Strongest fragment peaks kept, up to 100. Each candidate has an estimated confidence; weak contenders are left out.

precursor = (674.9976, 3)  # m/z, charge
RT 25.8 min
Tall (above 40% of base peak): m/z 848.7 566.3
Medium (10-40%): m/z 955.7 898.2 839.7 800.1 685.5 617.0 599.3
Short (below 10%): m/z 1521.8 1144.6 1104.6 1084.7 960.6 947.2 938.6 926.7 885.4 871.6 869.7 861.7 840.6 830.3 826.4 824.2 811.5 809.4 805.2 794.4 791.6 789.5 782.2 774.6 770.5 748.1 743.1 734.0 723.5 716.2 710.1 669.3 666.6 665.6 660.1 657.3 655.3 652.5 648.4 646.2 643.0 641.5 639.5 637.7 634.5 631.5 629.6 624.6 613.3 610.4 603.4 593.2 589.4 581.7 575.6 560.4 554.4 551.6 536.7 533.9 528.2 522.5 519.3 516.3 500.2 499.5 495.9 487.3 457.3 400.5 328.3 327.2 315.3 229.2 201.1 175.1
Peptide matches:
#1 IDVPNDHMGAASGEIQGRR (very strong, 99%)
Formula: C82H135N29O29S
Calculated mass: 2021.9701 Da
Precursor error: +0.4 ppm
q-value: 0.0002
Stretches of unproven order: G9-R19
Fragment assignments:
ion	m/z
y16^2+	848.7
y16^3+	566.3
y17^3+	599.3
y13^2+	685.5
y18^2+	955.7
y15^2+	800.1
y17^2+	898.2
y16-H2O^2+ or y16-NH3^2+	839.7
y12^2+	617.0
y14^2+	743.1
y11^2+	551.6
b2	229.2
precursor-H2O^3+	669.3
y15^3+	533.9

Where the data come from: Conditions of this sample: run type: fraction series; organism: Candidatus Nanohaloarchaeum antarcticus with Halorubrum lacusprofundi (enrichment co-culture); material: cells (whole cell protein extract); extract: SDS-PAGE gel slice, in-gel trypsin digest; fraction: gel slice 95-175 kDa. The proteins underwent trypsin digestion. MS/MS acquired on Orbitrap Fusion Lumos. Fragment tolerance: 0.5 m/z.